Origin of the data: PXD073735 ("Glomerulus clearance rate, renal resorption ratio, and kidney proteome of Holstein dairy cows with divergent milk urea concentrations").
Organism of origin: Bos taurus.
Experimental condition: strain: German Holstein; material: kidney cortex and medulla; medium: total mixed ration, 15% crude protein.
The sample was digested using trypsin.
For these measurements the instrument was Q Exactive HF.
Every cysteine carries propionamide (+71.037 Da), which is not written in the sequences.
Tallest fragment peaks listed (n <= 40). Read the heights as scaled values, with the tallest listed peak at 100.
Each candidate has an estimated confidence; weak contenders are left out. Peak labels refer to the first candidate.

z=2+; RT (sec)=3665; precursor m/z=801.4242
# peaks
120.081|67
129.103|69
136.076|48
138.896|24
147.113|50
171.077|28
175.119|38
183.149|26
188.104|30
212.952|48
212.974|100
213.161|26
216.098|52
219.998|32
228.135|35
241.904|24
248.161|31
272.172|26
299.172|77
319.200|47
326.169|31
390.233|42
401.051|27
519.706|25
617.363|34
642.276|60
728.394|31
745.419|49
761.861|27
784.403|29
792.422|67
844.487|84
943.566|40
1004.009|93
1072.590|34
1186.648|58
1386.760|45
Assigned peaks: y1-18 = 129.103, y1 = 147.113, a2 = 188.104, b2 = 216.098, int LN = 228.135, y2 = 248.161, int NLA = 299.172, y3 = 319.200, y4 = 390.233, y6 = 617.363, b6-17 = 642.276, y7-17 = 728.394, y7 = 745.419, prec-18(2+) = 792.422, y8 = 844.487, y9 = 943.566, y10 = 1072.590, y11 = 1186.648, y13 = 1386.760
Candidate peptides:
  QSSLNEVVQNLAATK (secure, 99%)
Modified residues: none | Chemical formula: C67H116N20O25 | Theoretical neutral mass: 1600.8420 Da | Precursor error: -5.1 ppm | Cleavages seen: 11 of 14 | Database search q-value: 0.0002 | Observed mass: 1600.834 Da